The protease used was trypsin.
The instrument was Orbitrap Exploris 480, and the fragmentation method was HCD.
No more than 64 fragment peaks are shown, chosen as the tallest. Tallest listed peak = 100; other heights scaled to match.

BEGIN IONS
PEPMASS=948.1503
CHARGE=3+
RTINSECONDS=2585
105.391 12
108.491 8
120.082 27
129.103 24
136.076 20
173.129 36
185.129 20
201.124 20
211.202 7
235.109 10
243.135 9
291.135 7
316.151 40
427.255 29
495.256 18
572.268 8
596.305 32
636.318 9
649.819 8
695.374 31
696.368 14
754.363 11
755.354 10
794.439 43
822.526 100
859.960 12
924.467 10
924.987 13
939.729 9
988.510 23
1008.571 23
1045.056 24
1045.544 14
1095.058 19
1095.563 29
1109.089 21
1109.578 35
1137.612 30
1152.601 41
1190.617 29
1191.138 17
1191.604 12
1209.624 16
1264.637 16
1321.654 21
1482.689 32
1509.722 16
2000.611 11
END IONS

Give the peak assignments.
495.256 = y5, 596.305 = y6 +T, 695.374 = y7 +V, 794.439 = y8 +V, 1008.571 = y10 +TL, 1137.612 = y11 +E, 859.960 = y16++, 924.467 = y17++ +E, 988.510 = y18++ +Q, 1045.056 = y19++ +L, 1109.089 = y20++ +Q, 1190.617 = y21++ +Y, 1321.654 = y23++ +DF, 201.124 = b2 +SL, 316.151 = b3 +D, 1509.722 = b12, 755.354 = b12++, 129.103 = y1-H2O, 173.129 = a2, 235.109 = int FS, 120.082 = imm F, 136.076 = imm Y

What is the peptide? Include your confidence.
SLDFYQLQERDNPVETLVVTGGFSK
Match confidence: 99%
Other candidates: none close

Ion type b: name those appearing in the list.
b2, b3 and b12.